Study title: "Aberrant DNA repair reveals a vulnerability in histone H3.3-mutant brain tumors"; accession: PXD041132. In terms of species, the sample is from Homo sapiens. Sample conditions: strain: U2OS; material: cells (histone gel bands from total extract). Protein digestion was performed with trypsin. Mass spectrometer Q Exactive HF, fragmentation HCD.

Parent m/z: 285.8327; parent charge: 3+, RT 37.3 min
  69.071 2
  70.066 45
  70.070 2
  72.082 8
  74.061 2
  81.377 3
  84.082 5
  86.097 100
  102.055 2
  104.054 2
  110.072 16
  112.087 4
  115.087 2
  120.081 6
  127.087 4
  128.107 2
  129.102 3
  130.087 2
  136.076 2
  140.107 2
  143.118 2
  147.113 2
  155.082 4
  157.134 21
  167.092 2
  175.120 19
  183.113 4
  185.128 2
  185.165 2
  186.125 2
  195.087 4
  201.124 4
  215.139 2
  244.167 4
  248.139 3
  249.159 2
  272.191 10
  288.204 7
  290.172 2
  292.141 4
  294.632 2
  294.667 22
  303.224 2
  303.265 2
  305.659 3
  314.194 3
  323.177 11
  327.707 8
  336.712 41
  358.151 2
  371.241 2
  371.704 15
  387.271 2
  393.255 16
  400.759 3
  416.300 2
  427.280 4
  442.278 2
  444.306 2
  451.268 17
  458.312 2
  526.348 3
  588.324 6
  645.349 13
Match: LPGHYLR, 99%
Theoretical neutral mass: 854.4763 Da | Precursor error: -0.0 ppm | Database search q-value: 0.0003 | Protein's organism: Homo sapiens | Precursor neutral mass: 854.476 Da | Residues whose order the peaks leave open: none
Fragment annotation:
m/z 70.07: imm(P)
m/z 86.10: imm(L/I)
m/z 110.07: imm(H)
m/z 112.09: imm(R-NH3)
m/z 127.09: internal PG-CO
m/z 136.08: imm(Y)
m/z 155.08: internal PG
m/z 167.09: internal GH-CO
m/z 175.12: y1
m/z 195.09: internal GH
m/z 248.14: y6(3+)
m/z 288.20: y2
m/z 292.14: internal PGH
m/z 294.67: y4(2+)
m/z 323.18: y5(2+)
m/z 358.15: internal GHY
m/z 371.70: y6(2+)
m/z 451.27: y3
m/z 588.32: y4
m/z 645.35: y5